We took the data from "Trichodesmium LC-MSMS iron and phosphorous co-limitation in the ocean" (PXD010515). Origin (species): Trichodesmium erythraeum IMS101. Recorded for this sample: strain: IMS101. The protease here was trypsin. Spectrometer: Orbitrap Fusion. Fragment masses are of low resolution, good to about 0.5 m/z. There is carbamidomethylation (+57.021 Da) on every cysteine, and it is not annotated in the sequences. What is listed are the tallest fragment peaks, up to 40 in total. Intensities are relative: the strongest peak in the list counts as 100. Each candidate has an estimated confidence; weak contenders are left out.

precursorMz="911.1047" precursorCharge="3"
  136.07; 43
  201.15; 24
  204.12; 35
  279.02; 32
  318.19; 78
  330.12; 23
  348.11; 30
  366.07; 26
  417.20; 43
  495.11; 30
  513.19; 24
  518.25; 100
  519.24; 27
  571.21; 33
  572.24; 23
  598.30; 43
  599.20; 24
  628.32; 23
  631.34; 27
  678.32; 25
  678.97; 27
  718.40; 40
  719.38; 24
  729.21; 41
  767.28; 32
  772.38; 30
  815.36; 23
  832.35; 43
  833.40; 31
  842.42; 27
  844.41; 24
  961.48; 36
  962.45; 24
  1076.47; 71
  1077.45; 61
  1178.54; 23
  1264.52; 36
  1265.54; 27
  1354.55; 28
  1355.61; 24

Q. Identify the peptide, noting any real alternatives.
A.
- YDSM[+15.9949]LGTLKDVDISTDENSITVNGK (prob. 99%)

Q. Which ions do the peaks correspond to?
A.
mz,ion
204.12,y2 +GK
318.19,y3 +N
417.20,y4 +V
518.25,y5 +T
631.34,y6 +I
718.40,y7 +S
832.35,y8 +N
961.48,y9 +E
1076.47,y10 +D
279.02,b2 +YD
366.07,b3 +S
571.21,b10 2+
1354.55,b12 +VD
815.36,y8-NH3
348.11,b3-H2O
495.11,b4-H2O
513.19,b4 or b9 2+
1264.52,y12 or b23 2+
136.07,Imm-Y
519.24,y5 13C
719.38,y7 13C
962.45,y9 13C
1077.45,y10 13C
1355.61,b12 13C